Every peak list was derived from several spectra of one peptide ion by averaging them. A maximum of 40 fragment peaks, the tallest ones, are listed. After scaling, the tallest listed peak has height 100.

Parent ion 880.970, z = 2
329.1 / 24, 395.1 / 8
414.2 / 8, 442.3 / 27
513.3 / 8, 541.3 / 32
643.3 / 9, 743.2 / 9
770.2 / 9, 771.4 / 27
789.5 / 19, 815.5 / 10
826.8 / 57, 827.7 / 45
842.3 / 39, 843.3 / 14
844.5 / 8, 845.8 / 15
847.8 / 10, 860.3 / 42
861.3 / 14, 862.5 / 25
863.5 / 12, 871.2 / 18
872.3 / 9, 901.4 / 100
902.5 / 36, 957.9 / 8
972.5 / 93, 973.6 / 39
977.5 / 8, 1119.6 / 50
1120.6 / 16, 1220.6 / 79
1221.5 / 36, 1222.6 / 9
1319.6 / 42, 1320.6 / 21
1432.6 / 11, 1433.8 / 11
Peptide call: QEAISLFLGNFTVHGK [probable, 90%]
Elemental formula: C81H125N21O23
Monoisotopic mass: 1759.9257 Da
Matched intensity: 48%
Backbone bonds with an ion: 5 of 15
Order not shown by the fragments: Q1-A3, S5-L6, L8-F11, T12-K16
Peak annotations:
b3 329.1
a4 414.2
b4 442.3
y5 541.3
b7-18 771.4
b7 789.5
y9 972.5
y9 iso1 973.6
y10 1119.6
y10 iso1 1120.6
b11 1220.6
b11 iso1 1221.5
y12 1319.6
y12 iso1 1320.6

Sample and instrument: Species of origin: Schizosaccharomyces pombe. Frag. method: CID. Fragment masses are of low resolution, good to about 0.5 m/z.